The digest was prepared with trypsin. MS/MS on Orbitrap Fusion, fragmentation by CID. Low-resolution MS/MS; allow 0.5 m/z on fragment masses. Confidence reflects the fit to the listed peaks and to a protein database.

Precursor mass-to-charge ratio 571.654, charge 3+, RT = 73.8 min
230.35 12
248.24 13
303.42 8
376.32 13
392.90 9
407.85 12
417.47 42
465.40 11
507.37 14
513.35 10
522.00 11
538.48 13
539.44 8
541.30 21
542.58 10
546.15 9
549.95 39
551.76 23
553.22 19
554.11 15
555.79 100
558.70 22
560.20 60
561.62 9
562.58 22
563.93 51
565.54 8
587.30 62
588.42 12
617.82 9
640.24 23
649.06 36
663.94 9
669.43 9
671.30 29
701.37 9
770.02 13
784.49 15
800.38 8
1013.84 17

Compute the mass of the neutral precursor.
Mass (neutral) 1711.940 Da, computed as (m/z − 1.00728) × 3.

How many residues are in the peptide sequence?
It has 12 residues.

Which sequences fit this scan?
[TMT6plex]-LQAEIDNIK[Acetyl]NQR 0.99

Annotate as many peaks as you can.
587.30,y4
563.93,b8²⁺
417.47,y3
649.06,b9²⁺
671.30,b4
784.49,b5
507.37,b7²⁺
770.02,b11²⁺
588.42,y4 13C
407.85,y6²⁺
522.00,y8²⁺
465.40,y7²⁺
303.42,y2

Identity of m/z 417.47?
m/z 417.47 is labelled y3, which refers to the last 3 residues (NQR), charge 1+.

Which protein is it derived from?
Keratin, type II cytoskeletal 7 (KRT7, P08729), residues 318 to 329.

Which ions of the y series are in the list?
y2, y3, y4, y6, y7 and y8.

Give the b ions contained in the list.
b4, b5, b7, b8, b9 and b11.